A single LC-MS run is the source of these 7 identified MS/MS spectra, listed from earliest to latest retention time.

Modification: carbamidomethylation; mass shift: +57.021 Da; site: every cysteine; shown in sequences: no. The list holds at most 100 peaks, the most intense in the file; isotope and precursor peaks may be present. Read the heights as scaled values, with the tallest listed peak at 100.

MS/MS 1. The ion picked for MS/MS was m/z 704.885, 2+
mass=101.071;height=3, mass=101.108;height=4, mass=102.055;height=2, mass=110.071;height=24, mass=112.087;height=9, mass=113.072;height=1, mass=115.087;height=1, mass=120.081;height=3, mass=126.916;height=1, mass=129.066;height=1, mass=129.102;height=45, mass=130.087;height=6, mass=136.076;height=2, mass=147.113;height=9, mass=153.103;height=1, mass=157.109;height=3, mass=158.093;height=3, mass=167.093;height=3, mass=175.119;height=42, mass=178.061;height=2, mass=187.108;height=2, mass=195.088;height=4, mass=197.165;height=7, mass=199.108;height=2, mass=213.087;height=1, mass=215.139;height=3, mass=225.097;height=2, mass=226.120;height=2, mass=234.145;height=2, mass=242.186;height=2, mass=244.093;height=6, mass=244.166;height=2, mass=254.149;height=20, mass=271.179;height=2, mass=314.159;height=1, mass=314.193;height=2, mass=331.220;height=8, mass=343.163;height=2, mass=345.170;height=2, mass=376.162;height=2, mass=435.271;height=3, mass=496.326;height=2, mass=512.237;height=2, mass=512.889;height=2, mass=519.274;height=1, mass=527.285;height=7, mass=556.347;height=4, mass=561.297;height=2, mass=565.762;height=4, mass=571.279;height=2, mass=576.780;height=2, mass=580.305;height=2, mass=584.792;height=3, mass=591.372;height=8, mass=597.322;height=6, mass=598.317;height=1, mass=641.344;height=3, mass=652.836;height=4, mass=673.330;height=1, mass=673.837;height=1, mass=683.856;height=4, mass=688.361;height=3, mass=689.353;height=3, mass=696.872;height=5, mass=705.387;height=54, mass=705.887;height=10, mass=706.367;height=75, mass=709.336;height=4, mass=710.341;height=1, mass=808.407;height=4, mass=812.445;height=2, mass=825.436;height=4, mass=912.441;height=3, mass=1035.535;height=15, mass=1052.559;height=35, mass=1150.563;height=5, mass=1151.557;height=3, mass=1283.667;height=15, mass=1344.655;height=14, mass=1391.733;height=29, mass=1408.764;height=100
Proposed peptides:
1. KIDQVVEHERR | 0.99
PTMs: none | Molecular formula: C59H101N21O19 | Organism: Schistosoma mansoni | Observed mass: 1407.755 Da
Labelled peaks: Q immonium = 101.07 | a1 = 101.11 | E immonium = 102.06 | H immonium = 110.07 | R-NH3 immonium = 112.09 | y1-H2O = 157.11 | y1-NH3 = 158.09 | y1 = 175.12 | b2 = 242.19 | y2-NH3 = 314.19 | y2 = 331.22 | int DQV = 343.16 | y4 = 597.32 | y5-NH3 = 709.34 | y5-NH3 13C = 710.34 | y6-NH3 = 808.41 | b7 = 812.45 | y6 = 825.44 | y8-NH3 = 1035.54 | y8 = 1052.56 | y9-NH3 = 1150.56 | y9-NH3 13C = 1151.56 | prec = 1408.76

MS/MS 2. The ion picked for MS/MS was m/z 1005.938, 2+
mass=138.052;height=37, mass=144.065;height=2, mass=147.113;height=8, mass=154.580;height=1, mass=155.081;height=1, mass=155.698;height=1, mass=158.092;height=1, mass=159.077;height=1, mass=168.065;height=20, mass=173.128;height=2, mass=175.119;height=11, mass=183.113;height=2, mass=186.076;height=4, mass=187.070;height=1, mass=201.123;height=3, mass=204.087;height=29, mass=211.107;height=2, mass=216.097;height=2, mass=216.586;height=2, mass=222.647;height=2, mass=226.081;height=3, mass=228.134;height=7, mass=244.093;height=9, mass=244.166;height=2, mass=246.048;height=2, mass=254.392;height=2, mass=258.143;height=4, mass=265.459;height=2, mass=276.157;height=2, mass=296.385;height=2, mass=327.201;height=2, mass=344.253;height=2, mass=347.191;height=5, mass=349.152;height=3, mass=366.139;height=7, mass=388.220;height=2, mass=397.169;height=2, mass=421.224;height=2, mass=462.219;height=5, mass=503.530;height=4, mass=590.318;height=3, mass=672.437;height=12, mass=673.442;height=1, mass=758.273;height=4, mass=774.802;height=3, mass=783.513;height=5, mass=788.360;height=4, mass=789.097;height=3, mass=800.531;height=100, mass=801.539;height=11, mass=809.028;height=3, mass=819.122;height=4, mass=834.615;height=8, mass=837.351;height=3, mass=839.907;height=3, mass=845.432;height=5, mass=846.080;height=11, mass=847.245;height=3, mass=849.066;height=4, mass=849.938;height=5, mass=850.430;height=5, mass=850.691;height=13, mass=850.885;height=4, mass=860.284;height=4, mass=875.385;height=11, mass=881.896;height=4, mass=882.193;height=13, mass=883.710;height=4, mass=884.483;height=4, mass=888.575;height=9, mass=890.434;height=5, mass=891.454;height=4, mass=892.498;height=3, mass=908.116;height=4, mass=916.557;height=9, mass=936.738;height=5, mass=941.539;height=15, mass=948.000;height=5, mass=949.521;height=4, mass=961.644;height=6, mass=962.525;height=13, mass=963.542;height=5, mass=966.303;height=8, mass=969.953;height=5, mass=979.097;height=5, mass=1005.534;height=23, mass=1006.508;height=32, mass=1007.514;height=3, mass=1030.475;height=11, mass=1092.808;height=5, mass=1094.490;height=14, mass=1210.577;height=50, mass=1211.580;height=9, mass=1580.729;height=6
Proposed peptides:
1. INEGM[Oxidation]DQINQDM[Oxidation]KDAEK | 0.90
PTMs: oxidation on M5 and oxidation on M12 | Molecular formula: C79H131N23O34S2 | Observed mass: 2009.861 Da
Labelled peaks: y1 = 147.11 | b2-NH3 = 211.11 | b2 = 228.13 | y2-H2O = 258.14 | y2 = 276.16 | y3 = 347.19 | b4-NH3 = 397.17 | y4 = 462.22 | y5 = 590.32 | y9-CH4SO = 1030.48 | y9 = 1094.49

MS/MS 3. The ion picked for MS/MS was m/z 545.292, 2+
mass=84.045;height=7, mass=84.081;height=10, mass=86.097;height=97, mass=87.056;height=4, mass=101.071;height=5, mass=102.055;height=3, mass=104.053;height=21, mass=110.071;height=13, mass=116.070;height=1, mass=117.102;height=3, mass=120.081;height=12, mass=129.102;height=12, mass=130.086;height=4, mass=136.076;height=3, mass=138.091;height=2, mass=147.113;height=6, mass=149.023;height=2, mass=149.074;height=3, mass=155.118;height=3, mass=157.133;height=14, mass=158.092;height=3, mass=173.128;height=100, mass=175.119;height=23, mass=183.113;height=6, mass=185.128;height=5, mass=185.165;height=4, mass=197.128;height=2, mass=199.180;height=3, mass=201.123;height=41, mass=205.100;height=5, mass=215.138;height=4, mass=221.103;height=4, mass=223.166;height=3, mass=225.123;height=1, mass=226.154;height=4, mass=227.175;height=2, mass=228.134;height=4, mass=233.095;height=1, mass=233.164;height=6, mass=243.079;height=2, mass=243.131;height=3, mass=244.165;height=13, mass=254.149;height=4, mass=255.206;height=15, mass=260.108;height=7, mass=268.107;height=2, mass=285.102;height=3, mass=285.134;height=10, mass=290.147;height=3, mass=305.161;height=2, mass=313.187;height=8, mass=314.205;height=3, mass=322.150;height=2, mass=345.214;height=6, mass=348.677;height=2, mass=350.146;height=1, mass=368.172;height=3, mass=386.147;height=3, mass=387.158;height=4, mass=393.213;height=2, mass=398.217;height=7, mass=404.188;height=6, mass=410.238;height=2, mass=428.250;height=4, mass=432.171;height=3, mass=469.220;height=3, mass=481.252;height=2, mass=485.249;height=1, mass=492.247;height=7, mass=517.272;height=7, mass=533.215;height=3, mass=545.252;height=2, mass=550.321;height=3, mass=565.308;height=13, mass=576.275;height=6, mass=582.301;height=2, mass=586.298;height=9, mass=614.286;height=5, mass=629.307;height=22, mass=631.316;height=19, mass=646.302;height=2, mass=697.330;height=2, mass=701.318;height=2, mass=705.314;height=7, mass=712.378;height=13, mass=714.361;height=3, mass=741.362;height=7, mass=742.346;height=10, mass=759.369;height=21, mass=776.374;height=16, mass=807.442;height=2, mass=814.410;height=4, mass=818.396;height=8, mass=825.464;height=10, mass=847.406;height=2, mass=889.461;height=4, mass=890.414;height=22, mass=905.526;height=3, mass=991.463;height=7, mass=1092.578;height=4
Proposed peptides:
1. SIIFHM[Oxidation]TPK | 0.99
PTMs: oxidation on M6 | Molecular formula: C50H80N12O13S | Organism: Schistosoma mansoni | Observed mass: 1088.569 Da
Labelled peaks: K-NH3 immonium = 84.08 | L/I immonium = 86.10 | M immonium = 104.05 | H immonium = 110.07 | F immonium = 120.08 | y1-H2O = 129.10 | y1-NH3 = 130.09 | y1 = 147.11 | a2 = 173.13 | b2-H2O = 183.11 | int II-CO = 199.18 | b2 = 201.12 | y2-H2O = 226.15 | int II = 227.18 | y2 = 244.17 | int HM[Oxidation] = 285.10 | int FH = 285.13 | b3 = 314.21 | y3 = 345.21 | int HM[Oxidation]T = 386.15 | int IFH = 398.22 | y4-CH4SO = 428.25 | int FHM[Oxidation] = 432.17 | y4 = 492.25 | int FHM[Oxidation]T = 533.22 | int IFHM[Oxidation] = 545.25 | y5-CH4SO = 565.31 | y5 = 629.31 | y6-CH4SO = 712.38 | y6 = 776.37 | y7-CH4SO = 825.46 | y7 = 889.46
Another precursor seems to contribute: VTMQNLNDR/2 at m/z 545.77, with y1 = 175.12 | y2 = 290.15 | y3 = 404.19 | y4 = 517.27 | y5 = 631.32 | y6 = 759.37 | y7 = 890.41 | y8 = 991.46

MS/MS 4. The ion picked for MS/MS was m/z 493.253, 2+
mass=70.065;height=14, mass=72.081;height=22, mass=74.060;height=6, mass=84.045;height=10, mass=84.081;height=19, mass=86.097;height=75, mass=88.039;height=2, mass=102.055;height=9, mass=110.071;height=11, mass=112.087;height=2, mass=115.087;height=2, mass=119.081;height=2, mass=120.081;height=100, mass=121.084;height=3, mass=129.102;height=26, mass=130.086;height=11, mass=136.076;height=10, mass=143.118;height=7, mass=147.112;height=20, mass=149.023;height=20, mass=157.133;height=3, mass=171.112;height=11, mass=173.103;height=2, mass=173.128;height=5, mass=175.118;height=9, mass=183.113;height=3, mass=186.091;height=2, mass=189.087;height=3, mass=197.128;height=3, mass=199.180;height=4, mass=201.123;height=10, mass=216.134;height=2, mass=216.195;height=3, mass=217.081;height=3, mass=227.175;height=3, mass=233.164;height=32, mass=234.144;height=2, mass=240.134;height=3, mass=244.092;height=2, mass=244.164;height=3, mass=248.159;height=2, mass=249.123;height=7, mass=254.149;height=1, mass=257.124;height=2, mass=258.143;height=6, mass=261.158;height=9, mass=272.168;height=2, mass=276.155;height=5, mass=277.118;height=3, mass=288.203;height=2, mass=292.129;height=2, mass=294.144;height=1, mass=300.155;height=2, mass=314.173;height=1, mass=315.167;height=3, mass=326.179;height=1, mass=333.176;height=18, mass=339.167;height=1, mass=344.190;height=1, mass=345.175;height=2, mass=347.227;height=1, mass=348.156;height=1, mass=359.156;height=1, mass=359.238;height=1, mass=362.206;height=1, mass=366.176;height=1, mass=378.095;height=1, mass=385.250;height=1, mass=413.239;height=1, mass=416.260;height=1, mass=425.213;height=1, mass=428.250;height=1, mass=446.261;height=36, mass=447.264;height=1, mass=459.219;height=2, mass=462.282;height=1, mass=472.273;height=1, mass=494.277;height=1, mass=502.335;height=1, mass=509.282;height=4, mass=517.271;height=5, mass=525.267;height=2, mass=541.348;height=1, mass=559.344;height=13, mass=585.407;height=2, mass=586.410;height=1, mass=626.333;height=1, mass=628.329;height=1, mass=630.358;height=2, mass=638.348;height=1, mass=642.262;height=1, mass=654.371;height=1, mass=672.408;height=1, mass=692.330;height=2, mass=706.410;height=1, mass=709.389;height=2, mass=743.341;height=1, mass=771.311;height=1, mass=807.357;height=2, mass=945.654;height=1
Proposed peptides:
1. FEALYQSK | 0.99
PTMs: none | Molecular formula: C46H68N10O14 | Organism: Schistosoma mansoni | Observed mass: 984.491 Da
Labelled peaks: E-H2O immonium = 84.05 | K-NH3 immonium = 84.08 | L/I immonium = 86.10 | E immonium = 102.06 | F immonium = 120.08 | F immonium 13C = 121.08 | y1-H2O = 129.10 | y1-NH3 = 130.09 | Y immonium = 136.08 | y1 = 147.11 | y2-H2O = 216.13 | y2 = 234.14 | a2 = 249.12 | b2 = 277.12 | int EAL = 314.17 | y3-H2O = 344.19 | y3-NH3 = 345.18 | b3 = 348.16 | y3 = 362.21 | y4 = 525.27 | y5 = 638.35 | y6 = 709.39

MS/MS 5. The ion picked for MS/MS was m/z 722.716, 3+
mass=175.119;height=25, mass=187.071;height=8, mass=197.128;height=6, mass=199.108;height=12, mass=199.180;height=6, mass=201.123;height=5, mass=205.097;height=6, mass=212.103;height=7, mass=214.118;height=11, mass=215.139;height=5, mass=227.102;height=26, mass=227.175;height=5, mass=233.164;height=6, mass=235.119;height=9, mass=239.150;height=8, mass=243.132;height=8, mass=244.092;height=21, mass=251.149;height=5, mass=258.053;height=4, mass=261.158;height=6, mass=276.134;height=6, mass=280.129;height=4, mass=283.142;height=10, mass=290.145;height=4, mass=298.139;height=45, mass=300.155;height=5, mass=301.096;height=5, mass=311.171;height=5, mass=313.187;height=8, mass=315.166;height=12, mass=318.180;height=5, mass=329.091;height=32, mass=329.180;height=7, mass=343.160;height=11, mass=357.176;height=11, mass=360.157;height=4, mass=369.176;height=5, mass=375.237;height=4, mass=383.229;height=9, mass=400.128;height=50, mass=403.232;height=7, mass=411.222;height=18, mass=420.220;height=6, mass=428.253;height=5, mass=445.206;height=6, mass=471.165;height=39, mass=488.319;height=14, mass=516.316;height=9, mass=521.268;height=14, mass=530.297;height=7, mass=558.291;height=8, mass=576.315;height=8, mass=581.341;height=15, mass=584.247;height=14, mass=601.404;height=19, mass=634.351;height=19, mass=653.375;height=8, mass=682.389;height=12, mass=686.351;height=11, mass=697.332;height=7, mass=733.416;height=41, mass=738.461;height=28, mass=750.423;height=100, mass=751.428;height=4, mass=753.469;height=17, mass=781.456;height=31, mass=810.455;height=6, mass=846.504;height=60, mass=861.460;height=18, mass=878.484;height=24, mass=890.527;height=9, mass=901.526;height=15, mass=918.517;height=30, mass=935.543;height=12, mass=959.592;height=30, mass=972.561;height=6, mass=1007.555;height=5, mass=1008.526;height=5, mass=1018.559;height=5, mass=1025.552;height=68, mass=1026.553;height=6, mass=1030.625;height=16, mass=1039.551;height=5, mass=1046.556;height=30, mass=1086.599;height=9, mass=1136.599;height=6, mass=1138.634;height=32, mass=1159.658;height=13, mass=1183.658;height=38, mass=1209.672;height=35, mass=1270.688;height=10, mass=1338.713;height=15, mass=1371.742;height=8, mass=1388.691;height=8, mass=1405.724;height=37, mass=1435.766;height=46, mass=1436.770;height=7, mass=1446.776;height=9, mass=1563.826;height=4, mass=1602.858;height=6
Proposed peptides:
1. VGGELFGAPEALFQPHLIDR | 0.99
PTMs: none | Molecular formula: C100H152N26O28 | Observed mass: 2165.126 Da
Labelled peaks: y1 = 175.12 | b3 = 214.12 | int GGE = 244.09 | int FGA = 276.13 | int APE-H2O = 280.13 | y2 = 290.15 | int APE = 298.14 | int GEL = 300.16 | a4 = 315.17 | int LFG = 318.18 | b4 = 343.16 | int GGEL = 357.18 | int APEA = 369.18 | y3 = 403.23 | int PEAL = 411.22 | y4 = 516.32 | int PEALF = 558.29 | int PHLID = 576.32 | y5 = 653.38 | int PEALFQ = 686.35 | y6 = 750.42 | y6 13C = 751.43 | y7-NH3 = 861.46 | y7 = 878.48 | y8-NH3 = 1008.53 | y8 = 1025.55 | y8 13C = 1026.55 | y9 = 1138.63 | y10 = 1209.67 | y11 = 1338.71 | y12 = 1435.77 | y12 13C = 1436.77 | y14 = 1563.83

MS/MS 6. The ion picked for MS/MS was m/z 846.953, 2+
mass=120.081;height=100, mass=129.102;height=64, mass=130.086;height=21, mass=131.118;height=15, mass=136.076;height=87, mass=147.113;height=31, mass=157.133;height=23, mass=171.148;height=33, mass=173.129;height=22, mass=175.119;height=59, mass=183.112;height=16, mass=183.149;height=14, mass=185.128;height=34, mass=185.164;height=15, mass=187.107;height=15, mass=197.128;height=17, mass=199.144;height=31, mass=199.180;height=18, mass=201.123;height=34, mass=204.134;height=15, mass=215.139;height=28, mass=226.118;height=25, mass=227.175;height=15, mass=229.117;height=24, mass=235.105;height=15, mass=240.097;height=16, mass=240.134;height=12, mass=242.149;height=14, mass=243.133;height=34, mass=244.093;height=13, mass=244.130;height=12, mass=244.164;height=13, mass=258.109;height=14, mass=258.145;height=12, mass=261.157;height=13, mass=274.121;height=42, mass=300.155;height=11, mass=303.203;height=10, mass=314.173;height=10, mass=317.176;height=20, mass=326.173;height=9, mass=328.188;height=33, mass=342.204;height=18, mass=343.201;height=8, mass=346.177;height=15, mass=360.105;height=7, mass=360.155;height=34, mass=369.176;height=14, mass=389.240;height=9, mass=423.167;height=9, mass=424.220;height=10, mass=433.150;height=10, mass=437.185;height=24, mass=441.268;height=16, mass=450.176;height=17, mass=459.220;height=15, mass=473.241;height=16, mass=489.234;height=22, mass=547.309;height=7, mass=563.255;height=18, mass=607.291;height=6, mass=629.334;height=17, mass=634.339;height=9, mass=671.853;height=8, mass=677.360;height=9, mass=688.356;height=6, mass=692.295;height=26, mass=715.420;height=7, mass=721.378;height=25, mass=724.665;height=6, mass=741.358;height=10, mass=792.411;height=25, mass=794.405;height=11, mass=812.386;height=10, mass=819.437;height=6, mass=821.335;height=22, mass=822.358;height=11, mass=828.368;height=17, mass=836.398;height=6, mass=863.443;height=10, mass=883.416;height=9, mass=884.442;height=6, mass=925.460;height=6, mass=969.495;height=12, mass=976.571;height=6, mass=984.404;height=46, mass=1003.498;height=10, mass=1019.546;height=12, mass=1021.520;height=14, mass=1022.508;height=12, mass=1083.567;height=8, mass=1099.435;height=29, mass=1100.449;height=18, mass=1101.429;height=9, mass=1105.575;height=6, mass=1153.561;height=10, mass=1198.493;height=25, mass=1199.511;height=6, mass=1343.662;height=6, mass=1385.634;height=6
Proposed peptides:
1. ALLELEVMLQEYNK | 0.90
PTMs: none | Molecular formula: C76H125N17O24S | Observed mass: 1691.891 Da
Labelled peaks: y1-H2O = 129.10 | y1-NH3 = 130.09 | Y immonium = 136.08 | y1 = 147.11 | a2 = 157.13 | b2 = 185.13 | y2-NH3 = 244.13 | y2 = 261.16 | y3 = 424.22 | y6 = 794.41 | y9 = 1153.56
Another precursor seems to contribute: VVEILKPFDLSVVDYEEICDR/3 at m/z 846.76, with y1 = 175.12 | b2 = 199.14 | b3 = 328.19 | b4 = 441.27 | y3 = 450.18 | y7 = 984.40 | y8 = 1099.44

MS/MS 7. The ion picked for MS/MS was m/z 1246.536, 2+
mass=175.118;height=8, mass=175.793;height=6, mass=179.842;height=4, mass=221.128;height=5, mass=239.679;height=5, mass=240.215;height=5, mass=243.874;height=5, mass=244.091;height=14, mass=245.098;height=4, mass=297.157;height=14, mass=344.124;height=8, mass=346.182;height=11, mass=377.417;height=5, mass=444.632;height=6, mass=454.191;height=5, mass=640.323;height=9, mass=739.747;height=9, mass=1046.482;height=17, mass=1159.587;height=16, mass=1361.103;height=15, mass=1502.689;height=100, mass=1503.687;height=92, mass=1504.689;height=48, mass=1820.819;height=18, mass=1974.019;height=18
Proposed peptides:
1. EGGVESGGMADPMDIFQMFFGGGR | 0.90
PTMs: none | Molecular formula: C107H158N28O35S3 | Organism: Schistosoma mansoni | Observed mass: 2491.057 Da
Labelled peaks: y1 = 175.12 | b3 = 244.09 | int DPM = 344.12 | y4 = 346.18 | b5-H2O = 454.19 | y6 = 640.32 | y9 = 1046.48 | y13 = 1502.69 | y13 13C = 1503.69 | y13 13C2 = 1504.69

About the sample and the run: Species of origin: Schistosoma mansoni. Cleavage enzyme: trypsin.